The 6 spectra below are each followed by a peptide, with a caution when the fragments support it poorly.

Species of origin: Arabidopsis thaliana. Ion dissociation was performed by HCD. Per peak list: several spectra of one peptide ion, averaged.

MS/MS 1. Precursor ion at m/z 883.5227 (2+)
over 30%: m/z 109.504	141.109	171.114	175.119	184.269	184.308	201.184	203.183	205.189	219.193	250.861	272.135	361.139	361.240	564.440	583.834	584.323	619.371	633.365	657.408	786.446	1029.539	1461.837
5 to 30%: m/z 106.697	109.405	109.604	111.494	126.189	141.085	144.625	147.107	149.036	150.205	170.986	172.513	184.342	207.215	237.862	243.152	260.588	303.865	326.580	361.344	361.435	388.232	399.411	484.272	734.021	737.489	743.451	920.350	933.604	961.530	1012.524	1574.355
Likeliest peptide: [iTRAQ8plex]-K[iTRAQ8plex]NEEGVIVNR
Confidence: confident, 99%
Peaks accounted for:
175.119  y1
272.135  y2-NH3
388.232  y3
484.272  y4-NH3
583.834  b5++
633.365  b6++
657.408  y6
737.489  b1
786.446  y7
1012.524  y9-NH3
1029.539  y9

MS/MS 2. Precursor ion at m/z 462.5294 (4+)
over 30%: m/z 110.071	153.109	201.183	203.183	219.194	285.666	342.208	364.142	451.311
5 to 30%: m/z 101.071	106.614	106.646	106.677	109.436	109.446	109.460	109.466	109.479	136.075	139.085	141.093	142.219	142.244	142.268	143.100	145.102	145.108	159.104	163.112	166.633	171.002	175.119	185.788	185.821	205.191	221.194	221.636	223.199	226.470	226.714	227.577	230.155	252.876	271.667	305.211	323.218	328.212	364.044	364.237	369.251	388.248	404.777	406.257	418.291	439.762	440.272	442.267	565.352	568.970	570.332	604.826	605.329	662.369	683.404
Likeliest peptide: [iTRAQ8plex]-HQLITATVNGGK[iTRAQ8plex]
Confidence: confident, 99%
Peaks accounted for:
101.071  imm(Q)
110.071  imm(H)
221.636  b1++
285.666  b2++
305.211  intact tag
342.208  b3++
440.272  y6++
442.267  b1
451.311  y1
565.352  y3
570.332  b2
662.369  y4-NH3
683.404  b3

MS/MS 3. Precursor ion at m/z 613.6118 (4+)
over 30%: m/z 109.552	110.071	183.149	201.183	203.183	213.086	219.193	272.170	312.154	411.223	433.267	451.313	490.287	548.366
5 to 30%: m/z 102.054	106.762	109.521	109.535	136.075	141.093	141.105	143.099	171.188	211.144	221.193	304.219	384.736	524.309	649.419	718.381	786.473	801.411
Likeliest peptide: [iTRAQ8plex]-QGPMTPLPDVVIIHTPK[iTRAQ8plex]
Confidence: probable, 90%
Peaks accounted for:
110.071  imm(H)
312.154  int PDV
384.736  y4-H2O++
411.223  int PDVV
433.267  b1
451.313  y1
490.287  b2
524.309  int PDVVI
548.366  y2
649.419  y3
718.381  b4
786.473  y4
801.411  b5-H2O

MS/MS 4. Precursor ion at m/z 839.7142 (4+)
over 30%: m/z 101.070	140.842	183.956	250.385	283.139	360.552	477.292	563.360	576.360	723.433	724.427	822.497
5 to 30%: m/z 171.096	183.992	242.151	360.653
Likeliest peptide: [iTRAQ8plex]-TAVFVLSTLQQIEPSPGQVSALVLC[Carbamidomethyl]HTR
Confidence: possible, 60%
Also possible: another sequence or form, possible, 40%
Peaks accounted for:
101.070  imm(Q)
283.139  int PGQ
477.292  b2
576.360  b3
723.433  b4
724.427  b4 M+1
822.497  b5

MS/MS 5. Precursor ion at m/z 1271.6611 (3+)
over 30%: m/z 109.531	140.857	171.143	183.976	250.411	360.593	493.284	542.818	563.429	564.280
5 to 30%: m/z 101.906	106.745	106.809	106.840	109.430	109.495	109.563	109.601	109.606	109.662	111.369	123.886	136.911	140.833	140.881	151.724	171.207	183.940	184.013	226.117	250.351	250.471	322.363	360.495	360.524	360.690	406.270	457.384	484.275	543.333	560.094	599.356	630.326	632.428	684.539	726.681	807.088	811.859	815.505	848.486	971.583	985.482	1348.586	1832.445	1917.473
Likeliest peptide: [iTRAQ8plex]-TILESHVILEYIDETWPQNPILPQDPYER
Confidence: probable, 90%
Peaks accounted for:
406.270  b1
484.275  b6-H2O++
493.284  b6++
542.818  b7++
564.280  y4
599.356  b8++
632.428  b3
848.486  b5

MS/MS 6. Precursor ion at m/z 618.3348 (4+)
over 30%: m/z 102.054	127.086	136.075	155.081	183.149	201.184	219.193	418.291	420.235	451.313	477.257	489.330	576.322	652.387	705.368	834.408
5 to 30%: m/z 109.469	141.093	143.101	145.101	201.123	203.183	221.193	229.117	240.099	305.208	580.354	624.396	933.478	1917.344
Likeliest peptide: [iTRAQ8plex]-N[Deamidated]GVEEVLDLGPLSDFEK[iTRAQ8plex]
Confidence: confident, 99%
Peaks accounted for:
102.054  imm(E)
305.208  intact tag
420.235  b1
451.313  y1
477.257  b2
576.322  b3
580.354  y2
705.368  b4
834.408  b5
933.478  b6